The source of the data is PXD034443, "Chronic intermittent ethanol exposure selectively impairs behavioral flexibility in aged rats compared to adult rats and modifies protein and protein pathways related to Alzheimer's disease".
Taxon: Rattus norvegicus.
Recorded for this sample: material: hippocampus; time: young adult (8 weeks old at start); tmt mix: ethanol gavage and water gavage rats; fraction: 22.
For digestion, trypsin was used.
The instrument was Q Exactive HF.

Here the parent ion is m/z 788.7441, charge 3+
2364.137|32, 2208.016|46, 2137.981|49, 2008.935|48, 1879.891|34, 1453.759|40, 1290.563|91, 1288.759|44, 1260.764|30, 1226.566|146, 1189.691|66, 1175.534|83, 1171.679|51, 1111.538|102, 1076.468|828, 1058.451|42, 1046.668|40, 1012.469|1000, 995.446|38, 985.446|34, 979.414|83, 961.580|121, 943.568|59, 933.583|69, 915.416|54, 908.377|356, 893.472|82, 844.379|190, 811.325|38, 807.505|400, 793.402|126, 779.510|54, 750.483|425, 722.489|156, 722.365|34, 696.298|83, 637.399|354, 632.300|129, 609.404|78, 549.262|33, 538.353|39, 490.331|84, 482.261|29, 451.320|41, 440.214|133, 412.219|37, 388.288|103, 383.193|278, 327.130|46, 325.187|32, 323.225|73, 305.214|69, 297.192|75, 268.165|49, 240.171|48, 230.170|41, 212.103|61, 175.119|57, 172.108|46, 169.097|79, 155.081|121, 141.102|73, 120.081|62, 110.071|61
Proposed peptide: K[+304.2071]GFIGPGIDVPAPDM[+15.9949]STGER - 0.99
Modifications: a TMTpro tag on K1 and oxidation on M15
Precursor error: -0.5 ppm
Matched intensity: 82%
Protein match: Glutamate dehydrogenase 1, mitochondrial (Glud1, P10860)
Species: Rattus norvegicus
Observed mass: 2363.210 Da
Order not fixed by the main ion series: K1-G2, P6-G7, S16-E19
Marked peaks:
2364.137|32 ?, 2208.016|46 ?, 2137.981|49 ?, 2008.935|48 ?, 1879.891|34 ?, 1453.759|40 ?, 1290.563|91 y12, 1288.759|44 b10, 1260.764|30 a10, 1226.566|146 y12-CH4SO, 1189.691|66 b9, 1175.534|83 y11, 1171.679|51 b9-H2O, 1111.538|102 y11-CH4SO, 1076.468|828 y10, 1058.451|42 y10-H2O, 1046.668|40 ?, 1012.469|1000 y10-CH4SO, 995.446|38 ?, 985.446|34 ?, 979.414|83 y9, 961.580|121 b7, 943.568|59 b7-H2O, 933.583|69 a7, 915.416|54 y9-CH4SO, 908.377|356 y8, 893.472|82 ?, 844.379|190 y8-CH4SO, 811.325|38 y7, 807.505|400 b5, 793.402|126 ?, 779.510|54 a5, 750.483|425 b4, 722.489|156 a4, 722.365|34 ?, 696.298|83 y6, 637.399|354 b3, 632.300|129 y6-CH4SO, 609.404|78 a3, 549.262|33 y5, 538.353|39 ?, 490.331|84 b2, 482.261|29 int PGIDV, 451.320|41 ?, 440.214|133 ?, 412.219|37 ?, 388.288|103 ?, 383.193|278 int PGID, 327.130|46 ?, 325.187|32 int IGPG, 323.225|73 ?, 305.214|69 intact tag, 297.192|75 ?, 268.165|49 int IGP, 240.171|48 ?, 230.170|41 ?, 212.103|61 int GPG, 175.119|57 y1, 172.108|46 ?, 169.097|79 int PA, 155.081|121 int GP, 141.102|73 int PA-CO, 120.081|62 F immonium, 110.071|61 ?